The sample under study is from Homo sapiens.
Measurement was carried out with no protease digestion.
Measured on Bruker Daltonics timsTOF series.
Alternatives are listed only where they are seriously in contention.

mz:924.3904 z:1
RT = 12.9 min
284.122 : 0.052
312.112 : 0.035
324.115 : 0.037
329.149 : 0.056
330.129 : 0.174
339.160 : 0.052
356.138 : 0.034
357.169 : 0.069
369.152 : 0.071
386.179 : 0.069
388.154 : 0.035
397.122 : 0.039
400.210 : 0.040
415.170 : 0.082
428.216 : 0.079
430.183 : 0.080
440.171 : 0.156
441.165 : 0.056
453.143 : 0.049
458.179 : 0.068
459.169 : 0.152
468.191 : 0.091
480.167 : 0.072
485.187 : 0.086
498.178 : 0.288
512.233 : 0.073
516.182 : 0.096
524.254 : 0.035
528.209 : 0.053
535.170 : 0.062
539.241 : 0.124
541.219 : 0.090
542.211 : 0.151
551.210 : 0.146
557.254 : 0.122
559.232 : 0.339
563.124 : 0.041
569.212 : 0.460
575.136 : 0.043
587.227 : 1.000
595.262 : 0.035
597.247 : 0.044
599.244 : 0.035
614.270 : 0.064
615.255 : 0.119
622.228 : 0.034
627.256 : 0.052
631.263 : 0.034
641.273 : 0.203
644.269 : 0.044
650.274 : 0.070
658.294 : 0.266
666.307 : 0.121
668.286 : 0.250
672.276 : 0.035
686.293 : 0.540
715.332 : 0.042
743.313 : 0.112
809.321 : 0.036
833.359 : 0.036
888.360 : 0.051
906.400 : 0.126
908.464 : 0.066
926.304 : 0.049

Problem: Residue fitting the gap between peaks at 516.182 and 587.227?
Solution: Measured gap 71.045 versus residue mass 71.037: a match to alanine (A).

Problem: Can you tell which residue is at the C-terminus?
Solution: Tyrosine (Y).

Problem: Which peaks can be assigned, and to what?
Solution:
- y6, 595.262
- y7 +A, 666.307
- b3 +EEA, 330.129
- b4 +E, 459.169
- b5 +G, 516.182
- b6 +A, 587.227
- b7 +V, 686.293
- b8 +G, 743.313
- b4-H2O, 441.165
- b5-H2O, 498.178
- b6-H2O, 569.212
- b7-H2O, 668.286
- a6, 559.232
- a7, 658.294
- internal EGAV, 357.169

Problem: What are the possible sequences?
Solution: EEAEGAVGY
Match probability: 99%

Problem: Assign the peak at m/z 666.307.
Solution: Ion y7 is the peak at m/z 666.307: the last 7 residues (AEGAVGY), charge 1+.